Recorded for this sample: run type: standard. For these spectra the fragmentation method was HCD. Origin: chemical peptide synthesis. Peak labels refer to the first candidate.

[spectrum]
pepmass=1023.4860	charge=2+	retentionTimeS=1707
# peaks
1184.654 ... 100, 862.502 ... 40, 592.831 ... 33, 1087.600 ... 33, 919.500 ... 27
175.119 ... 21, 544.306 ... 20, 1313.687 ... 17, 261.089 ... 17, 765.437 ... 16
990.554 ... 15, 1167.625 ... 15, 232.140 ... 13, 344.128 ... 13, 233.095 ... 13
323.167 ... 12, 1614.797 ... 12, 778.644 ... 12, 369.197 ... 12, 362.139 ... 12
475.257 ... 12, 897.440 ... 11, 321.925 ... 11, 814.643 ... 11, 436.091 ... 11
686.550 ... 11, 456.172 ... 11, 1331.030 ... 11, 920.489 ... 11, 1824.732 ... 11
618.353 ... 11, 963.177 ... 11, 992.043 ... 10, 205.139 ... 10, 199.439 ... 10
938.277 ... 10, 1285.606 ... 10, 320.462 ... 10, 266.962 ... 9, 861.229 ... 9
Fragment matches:
175.119  y1
232.140  y2
233.095  a2
261.089  b2
344.128  b3-H2O
362.139  b3
369.197  y3
544.306  y11++
592.831  y12++
765.437  y7
862.502  y8
919.500  y9
990.554  y10
1087.600  y11
1167.625  y12-NH3
1184.654  y12
1313.687  y13
Likeliest peptide: METANGEEPPAGPPVSLHGR
Assignment confidence: 0.99
Also possible: none close
PTMs: none | Calculated monoisotopic mass: 2044.9636 Da | Intensity explained: 63% | Cleavages seen: 12 of 19 | Measured neutral mass: 2044.957 Da